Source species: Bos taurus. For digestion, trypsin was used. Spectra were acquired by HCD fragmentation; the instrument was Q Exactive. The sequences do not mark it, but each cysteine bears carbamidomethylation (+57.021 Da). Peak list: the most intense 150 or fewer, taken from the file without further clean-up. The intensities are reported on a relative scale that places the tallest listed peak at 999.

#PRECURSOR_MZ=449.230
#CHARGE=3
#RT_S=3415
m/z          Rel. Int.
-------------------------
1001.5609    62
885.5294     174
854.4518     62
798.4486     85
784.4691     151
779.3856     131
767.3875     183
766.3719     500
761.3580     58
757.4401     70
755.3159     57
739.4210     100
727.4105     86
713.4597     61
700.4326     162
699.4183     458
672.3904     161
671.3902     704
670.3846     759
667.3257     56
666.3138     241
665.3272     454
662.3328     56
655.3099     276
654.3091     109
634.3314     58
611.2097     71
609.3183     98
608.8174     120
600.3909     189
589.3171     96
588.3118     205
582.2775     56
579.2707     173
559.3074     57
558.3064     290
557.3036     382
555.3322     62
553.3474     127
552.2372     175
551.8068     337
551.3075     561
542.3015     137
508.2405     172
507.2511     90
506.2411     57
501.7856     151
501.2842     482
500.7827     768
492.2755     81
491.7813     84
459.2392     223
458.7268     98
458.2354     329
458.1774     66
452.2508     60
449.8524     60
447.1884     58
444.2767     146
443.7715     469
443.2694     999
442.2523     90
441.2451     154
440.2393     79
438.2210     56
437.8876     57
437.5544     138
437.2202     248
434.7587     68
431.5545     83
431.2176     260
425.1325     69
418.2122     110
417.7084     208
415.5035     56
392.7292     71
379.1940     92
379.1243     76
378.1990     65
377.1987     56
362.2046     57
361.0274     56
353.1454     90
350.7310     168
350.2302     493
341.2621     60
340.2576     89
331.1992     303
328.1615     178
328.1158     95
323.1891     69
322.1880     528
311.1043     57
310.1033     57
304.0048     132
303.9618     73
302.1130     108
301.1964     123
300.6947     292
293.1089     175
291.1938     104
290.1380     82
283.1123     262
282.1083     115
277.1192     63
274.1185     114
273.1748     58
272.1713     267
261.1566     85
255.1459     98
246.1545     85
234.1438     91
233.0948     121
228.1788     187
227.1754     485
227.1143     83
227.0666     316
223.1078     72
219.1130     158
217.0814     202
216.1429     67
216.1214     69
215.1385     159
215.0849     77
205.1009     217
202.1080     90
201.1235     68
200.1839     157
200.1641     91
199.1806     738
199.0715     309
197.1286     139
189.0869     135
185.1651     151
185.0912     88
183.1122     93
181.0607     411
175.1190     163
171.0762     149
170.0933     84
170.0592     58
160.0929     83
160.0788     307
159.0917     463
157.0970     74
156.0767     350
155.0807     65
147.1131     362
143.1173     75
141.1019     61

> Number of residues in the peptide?
11 residues in total.

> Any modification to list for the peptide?
The answer is no.

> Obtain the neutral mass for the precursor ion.
It is 1344.668 Da, since (m/z − 1.00728) × 3 gives that value.

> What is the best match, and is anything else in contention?
EDTDWVRLPSK (99%)

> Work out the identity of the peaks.
147.1131 -> y1; 157.0970 -> y3-H2O^2; 159.0917 -> W immonium; 160.0929 -> W immonium 13C; 217.0814 -> a2; 227.0666 -> b2-H2O; 234.1438 -> y2; 300.6947 -> y5^2; 301.1964 -> y5^2 13C; 328.1158 -> b3-H2O; 331.1992 -> y3; 350.2302 -> y6^2; 350.7310 -> y6^2 13C; 434.7587 -> y7-NH3^2; 443.2694 -> y7^2; 443.7715 -> y7^2 13C; 444.2767 -> y7^2 13C2; 491.7813 -> y8-H2O^2; 492.2755 -> y8-NH3^2; 500.7827 -> y8^2; 501.2842 -> y8^2 13C; 501.7856 -> y8^2 13C2; 508.2405 -> b8^2; 542.3015 -> y9-H2O^2; 551.3075 -> y9^2; 551.8068 -> y9^2 13C; 600.3909 -> y5; 608.8174 -> y10^2; 609.3183 -> y10^2 13C; 885.5294 -> y7

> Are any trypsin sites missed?
1 found, after R7.

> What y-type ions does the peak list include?
y1, y2, y3, y5, y6, y7, y8, y9 and y10.

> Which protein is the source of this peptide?
Protein canopy homolog 3 (CNPY3, Q0P5N1), residues 44 to 54.

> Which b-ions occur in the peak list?
b8.